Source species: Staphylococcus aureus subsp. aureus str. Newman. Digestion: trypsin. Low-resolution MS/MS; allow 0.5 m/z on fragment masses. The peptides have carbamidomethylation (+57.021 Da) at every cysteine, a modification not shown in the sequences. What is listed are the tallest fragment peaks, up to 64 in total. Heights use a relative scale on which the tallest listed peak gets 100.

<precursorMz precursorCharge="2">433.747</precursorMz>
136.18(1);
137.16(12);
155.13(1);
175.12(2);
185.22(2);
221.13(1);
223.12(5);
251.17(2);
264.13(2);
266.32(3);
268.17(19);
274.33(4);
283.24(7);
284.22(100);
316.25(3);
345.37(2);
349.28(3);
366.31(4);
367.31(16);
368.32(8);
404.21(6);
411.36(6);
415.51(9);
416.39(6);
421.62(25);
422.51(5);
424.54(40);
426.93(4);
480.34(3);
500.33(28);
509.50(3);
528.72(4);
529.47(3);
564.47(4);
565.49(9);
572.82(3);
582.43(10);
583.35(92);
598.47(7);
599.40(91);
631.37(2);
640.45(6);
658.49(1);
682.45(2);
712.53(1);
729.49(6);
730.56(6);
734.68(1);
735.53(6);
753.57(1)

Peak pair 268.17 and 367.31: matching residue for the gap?
The residue matching the gap of 99.14 is valine (V), residue mass 99.07.

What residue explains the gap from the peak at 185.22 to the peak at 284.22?
The spacing of 99.00 matches valine (V), whose residue mass is 99.07.

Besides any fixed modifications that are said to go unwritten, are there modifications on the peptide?
Yes; a heavy SILAC label on K2 and a heavy SILAC label on R7.

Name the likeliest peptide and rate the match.
MK[Label:13C(6)15N(2)]VTDVR[Label:13C(6)15N(4)] (prob. 0.99)

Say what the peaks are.
185.22 -> y(1); 251.17 -> b(2)-NH3; 266.32 -> y(2)-H2O; 268.17 -> b(2); 284.22 -> y(2); 349.28 -> b(3)-H2O; 367.31 -> b(3); 424.54 -> precursor-H2O++; 500.33 -> y(4); 565.49 -> b(5)-H2O; 582.43 -> y(5)-NH3; 583.35 -> b(5); 599.40 -> y(5); 682.45 -> b(6); 735.53 -> y(6)

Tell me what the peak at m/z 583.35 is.
Peak at m/z 583.35, assigned b(5): the first 5 residues (MKVTD), charge 1+.